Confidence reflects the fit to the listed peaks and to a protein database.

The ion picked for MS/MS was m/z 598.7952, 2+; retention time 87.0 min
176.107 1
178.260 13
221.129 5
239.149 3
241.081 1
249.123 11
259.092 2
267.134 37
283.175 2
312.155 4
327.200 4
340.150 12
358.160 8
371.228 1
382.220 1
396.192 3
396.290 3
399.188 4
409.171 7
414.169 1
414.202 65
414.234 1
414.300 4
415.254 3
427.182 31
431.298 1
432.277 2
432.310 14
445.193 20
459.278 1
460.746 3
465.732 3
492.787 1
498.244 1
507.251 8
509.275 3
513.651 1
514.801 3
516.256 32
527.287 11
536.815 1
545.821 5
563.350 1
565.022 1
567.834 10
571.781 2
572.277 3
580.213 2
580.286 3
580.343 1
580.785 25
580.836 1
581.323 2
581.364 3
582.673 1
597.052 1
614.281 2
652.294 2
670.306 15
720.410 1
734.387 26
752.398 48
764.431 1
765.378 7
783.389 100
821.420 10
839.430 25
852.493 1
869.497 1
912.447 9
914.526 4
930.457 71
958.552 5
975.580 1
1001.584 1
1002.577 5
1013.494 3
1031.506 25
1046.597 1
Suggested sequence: EEVSPQLFTF
ID confidence: 99%
Other possibilities: nothing close
PTMs: none | Chemical formula: C56H81N11O18 | Mass error: -0.2 ppm | Intensity explained: 72% | Cleavages seen: 7 of 9 | Species: Homo sapiens | Precursor neutral mass: 1195.576 Da
Fragment matches: 783.389 b7+; 930.457 b8+; 414.202 y3+; 752.398 y6+; 267.134 y2+; 427.182 b4-H2O+; 734.387 y6-H2O+; 1031.506 b9+; 839.430 y7+; 445.193 b4+; 670.306 b6+; 340.150 b3-H2O+; 249.123 y2-H2O+; 527.287 y4+; 821.420 y7-H2O+; 912.447 b8-H2O+; 358.160 b3+; 765.378 b7-H2O+; 396.192 y3-H2O+; 1013.494 b9-H2O+; 509.275 y4-H2O+; 259.092 b2+; 652.294 b6-H2O+; 241.081 b2-H2O+

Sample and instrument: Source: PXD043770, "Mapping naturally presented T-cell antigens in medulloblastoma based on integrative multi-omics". Sample organism: Homo sapiens. Recorded for this sample: material: brain tumor tissue; clinical group: medulloblastoma; extract: HLA class I immunoprecipitation (W6/32). Was there a digestion step? No, the peptides were measured without protease treatment. MS2 spectra: CID, acquired on Orbitrap Fusion Lumos.